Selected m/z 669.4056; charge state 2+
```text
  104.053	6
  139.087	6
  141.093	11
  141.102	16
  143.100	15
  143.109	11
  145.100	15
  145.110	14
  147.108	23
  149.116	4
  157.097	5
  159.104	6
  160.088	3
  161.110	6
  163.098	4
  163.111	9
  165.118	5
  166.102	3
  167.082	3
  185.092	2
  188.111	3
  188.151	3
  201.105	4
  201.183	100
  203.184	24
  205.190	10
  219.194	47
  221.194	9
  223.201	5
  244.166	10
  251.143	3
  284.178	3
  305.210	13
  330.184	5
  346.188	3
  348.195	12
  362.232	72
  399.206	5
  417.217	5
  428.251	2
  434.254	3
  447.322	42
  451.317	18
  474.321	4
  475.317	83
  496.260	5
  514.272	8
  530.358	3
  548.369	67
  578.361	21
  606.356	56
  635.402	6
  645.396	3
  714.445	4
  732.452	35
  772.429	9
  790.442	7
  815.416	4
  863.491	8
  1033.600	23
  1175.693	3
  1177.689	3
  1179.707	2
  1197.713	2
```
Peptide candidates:
1. [iTRAQ8plex]-GLMPSPK[iTRAQ8plex] (prob. 99%)
PTMs: an iTRAQ 8-plex tag on the N-terminus and an iTRAQ 8-plex tag on K7
Elemental formula: C46[13C]14H104N14[15N]2O15S
Error: -2.4 ppm
Backbone bonds with an ion: 6 of 6
Protein match: Large ribosomal subunit protein uL1 (rplA, B0JNQ5)
Residues: 135-141
Taxon: Microcystis aeruginosa
Neutral mass: 1336.797 Da
Order not fixed by the main ion series: none
Labelled peaks: immonium M (104.053) | PS-CO internal (157.097) | PS-H2O internal (167.082) | PS internal (185.092) | tag ion (305.210) | b1 (362.232) | a2 (447.322) | y1 (451.317) | b2 (475.317) | y2-H2O (530.358) | y2 (548.369) | a3 (578.361) | b3 (606.356) | y3 (635.402) | y4-H2O (714.445) | y4 (732.452) | b5-H2O (772.429) | b5 (790.442) | y5 (863.491)

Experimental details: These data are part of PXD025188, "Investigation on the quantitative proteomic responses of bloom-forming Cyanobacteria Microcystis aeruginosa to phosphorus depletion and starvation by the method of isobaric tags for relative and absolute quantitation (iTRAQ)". Derived from Microcystis aeruginosa. The sample: strain: FACHB-905; material: cells; medium: BG-11 with varied phosphorus; time: 7 days; mixed conditions: phosphorus 5.4 mg/L (2 replicates), 0.054 mg/L (3 replicates), 0 mg/L (3 replicates); fraction: SCX fraction 7. Proteins were digested with trypsin. MS/MS on Q Exactive HF, fragmentation by HCD.